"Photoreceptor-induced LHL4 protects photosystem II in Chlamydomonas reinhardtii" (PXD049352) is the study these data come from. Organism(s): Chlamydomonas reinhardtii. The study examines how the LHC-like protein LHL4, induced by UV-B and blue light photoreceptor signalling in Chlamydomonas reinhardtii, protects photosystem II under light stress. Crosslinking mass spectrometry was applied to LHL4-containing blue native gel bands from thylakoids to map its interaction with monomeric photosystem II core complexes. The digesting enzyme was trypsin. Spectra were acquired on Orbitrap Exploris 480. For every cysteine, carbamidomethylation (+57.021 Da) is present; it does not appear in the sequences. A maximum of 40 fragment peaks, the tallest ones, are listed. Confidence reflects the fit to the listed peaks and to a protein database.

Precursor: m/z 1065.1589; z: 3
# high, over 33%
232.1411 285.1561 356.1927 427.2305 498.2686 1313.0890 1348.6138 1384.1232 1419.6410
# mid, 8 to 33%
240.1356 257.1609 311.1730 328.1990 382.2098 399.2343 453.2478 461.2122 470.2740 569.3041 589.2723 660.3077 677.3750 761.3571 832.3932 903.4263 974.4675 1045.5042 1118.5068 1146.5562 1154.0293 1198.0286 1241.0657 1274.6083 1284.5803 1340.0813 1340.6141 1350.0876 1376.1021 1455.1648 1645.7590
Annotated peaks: none made
Interpretation: no peptide assigned